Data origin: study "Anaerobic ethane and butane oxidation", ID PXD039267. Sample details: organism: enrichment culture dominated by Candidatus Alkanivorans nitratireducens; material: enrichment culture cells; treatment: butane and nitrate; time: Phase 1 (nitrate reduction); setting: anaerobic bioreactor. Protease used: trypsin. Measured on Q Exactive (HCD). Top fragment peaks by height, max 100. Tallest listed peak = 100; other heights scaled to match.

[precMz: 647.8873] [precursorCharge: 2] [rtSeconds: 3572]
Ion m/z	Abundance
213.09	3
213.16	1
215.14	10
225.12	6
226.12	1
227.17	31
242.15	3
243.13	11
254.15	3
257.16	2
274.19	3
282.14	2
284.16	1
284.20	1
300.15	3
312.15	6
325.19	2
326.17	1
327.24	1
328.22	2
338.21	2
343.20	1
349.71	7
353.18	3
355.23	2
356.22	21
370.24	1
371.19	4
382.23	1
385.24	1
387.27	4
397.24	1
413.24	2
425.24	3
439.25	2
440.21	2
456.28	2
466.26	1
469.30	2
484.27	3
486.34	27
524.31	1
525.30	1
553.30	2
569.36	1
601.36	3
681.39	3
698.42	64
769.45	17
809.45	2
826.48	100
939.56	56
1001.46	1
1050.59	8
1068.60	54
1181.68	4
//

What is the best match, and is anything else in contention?
LLELGAPDVIVR
Confidence in the match: firm, 99%

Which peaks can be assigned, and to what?
| m/z | ion |
|---|---|
| 213.09 | internal-PD |
| 213.16 | internal-VI |
| 215.14 | internal-LE-CO |
| 225.12 | internal-LE-H2O |
| 226.12 | internal-GAP |
| 227.17 | b2+ |
| 242.15 | internal-LGA |
| 243.13 | internal-LE |
| 257.16 | y2-NH3+ |
| 274.19 | y2+ |
| 282.14 | internal-ELG-H2O |
| 300.15 | internal-ELG |
| 312.15 | internal-PDV |
| 328.22 | a3+ |
| 338.21 | b3-H2O+ |
| 349.71 | y6++ |
| 356.22 | b3+ |
| 370.24 | y3-NH3+ |
| 371.19 | internal-ELGA |
| 387.27 | y3+ |
| 413.24 | internal-LELG |
| 425.24 | internal-PDVI |
| 469.30 | b4+ |
| 486.34 | y4+ |
| 524.31 | internal-PDVIV |
| 601.36 | y5+ |
| 681.39 | y6-NH3+ |
| 698.42 | y6+ |
| 769.45 | y7+ |
| 826.48 | y8+ |
| 939.56 | y9+ |
| 1050.59 | y10-H2O+ |
| 1068.60 | y10+ |
| 1181.68 | y11+ |

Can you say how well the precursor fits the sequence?
Calculated m/z 647.8901 implies an error of -4.3 ppm.